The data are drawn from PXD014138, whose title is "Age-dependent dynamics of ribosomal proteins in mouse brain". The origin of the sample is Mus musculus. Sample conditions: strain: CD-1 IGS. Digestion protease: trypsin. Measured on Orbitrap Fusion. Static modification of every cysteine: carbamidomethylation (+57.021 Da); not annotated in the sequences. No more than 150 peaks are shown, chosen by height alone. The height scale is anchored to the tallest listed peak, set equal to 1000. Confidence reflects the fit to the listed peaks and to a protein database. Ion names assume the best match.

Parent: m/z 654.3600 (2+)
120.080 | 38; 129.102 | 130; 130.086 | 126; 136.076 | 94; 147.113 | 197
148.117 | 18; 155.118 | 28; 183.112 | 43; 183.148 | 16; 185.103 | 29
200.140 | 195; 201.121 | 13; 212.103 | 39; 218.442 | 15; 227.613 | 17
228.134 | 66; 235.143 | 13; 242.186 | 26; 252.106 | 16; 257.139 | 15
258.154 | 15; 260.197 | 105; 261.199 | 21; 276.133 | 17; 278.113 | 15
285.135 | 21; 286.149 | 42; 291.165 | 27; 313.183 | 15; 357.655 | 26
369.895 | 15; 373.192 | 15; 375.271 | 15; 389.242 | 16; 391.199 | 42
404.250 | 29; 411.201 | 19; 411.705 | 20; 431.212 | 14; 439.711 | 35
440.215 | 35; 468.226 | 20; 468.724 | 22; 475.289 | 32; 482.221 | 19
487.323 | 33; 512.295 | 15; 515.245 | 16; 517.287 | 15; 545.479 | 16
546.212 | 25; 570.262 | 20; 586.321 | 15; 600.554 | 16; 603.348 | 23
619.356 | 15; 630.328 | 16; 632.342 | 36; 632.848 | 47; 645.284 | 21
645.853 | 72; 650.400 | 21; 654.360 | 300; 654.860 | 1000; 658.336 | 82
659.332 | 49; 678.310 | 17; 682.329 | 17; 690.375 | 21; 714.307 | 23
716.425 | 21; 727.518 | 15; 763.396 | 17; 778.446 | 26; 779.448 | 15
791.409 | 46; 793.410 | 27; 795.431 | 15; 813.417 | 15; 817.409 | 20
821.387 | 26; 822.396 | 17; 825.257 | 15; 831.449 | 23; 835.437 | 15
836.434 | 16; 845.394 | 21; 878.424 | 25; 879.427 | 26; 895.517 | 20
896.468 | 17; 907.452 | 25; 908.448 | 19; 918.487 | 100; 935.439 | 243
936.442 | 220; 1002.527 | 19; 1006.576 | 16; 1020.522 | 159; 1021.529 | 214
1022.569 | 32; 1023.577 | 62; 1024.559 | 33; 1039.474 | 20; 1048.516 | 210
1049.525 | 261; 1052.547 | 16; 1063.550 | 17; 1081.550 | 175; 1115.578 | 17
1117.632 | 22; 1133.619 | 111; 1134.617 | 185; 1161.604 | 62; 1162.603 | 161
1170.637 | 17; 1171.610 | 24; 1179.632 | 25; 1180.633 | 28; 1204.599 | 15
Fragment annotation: {"147.113": "y1 +K", "260.197": "y2 +L", "487.323": "y5 +GGL", "778.446": "y8 +GAY", "1022.569": "y10 +PF", "185.103": "b1 +[+27.9949]-R", "286.149": "b2 +T", "658.336": "b6", "821.387": "b7 +Y", "411.201": "b7++", "878.424": "b8 +G", "439.711": "b8++", "935.439": "b9 +G", "468.226": "b9++", "1048.516": "b10 +L", "1161.604": "b11 +L", "129.102": "y1-H2O", "130.086": "y1-NH3", "242.186": "y2-H2O", "570.262": "b5-NH3", "258.154": "a2", "1020.522": "a10", "645.853": "p-NH3++", "654.360": "p++", "228.134": "int. GGL", "276.133": "int. FGA", "278.113": "int. YGG", "391.199": "int. YGGL", "120.080": "immonium F", "136.076": "immonium Y", "148.117": "y1 isotope", "261.199": "y2 isotope", "411.705": "b7++ isotope", "440.215": "b8++ isotope", "468.724": "b9++ isotope", "779.448": "y8 isotope", "822.396": "b7 isotope", "879.427": "b8 isotope", "936.442": "b9 isotope", "1049.525": "b10 isotope"}
Likeliest peptide: [+27.9949]-RTPFGAYGGLLK [fair, 70%] or RT[+27.9949]PFGAYGGLLK [speculative, 10%] or another sequence or form [speculative, 20%]
Measured neutral mass: 1306.705 Da